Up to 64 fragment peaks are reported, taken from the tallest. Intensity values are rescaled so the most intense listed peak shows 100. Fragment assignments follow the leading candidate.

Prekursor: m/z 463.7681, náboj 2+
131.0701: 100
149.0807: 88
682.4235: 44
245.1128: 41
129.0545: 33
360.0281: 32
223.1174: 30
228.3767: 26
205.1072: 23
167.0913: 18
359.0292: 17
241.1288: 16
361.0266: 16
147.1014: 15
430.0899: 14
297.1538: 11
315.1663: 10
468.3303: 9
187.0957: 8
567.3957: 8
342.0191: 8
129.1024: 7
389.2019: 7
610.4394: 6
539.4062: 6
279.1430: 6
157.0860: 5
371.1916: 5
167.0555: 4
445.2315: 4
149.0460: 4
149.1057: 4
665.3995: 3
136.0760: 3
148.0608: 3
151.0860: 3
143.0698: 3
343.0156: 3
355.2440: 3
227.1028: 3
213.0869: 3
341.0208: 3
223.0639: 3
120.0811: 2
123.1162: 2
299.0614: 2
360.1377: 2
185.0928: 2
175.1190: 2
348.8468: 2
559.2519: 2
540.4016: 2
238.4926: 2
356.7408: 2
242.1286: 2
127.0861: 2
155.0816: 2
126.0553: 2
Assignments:
- y1, 148.0608
- y2-18, 227.1028
- y2, 245.1128
- b3, 355.2440
- y3, 360.1377
- b4, 468.3303
- b5, 567.3957
- b6-17, 665.3995
- b6, 682.4235
Peptide matches:
1. RVVIVDPE (0.99)
Modified residues: none | Molecular formula: C41H71N11O13 | Matched intensity: 17% | Bond coverage: 5 of 7 | Cleavage: one end was not made by the enzyme | Order taken from the database: R1-V3

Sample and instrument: Species listed for the study: Homo sapiens and Mus musculus. Conditions of this sample: material: differentiated dopaminergic neurons. Protease used: trypsin. Note that the data were acquired on Orbitrap Exploris 480 with HCD fragmentation.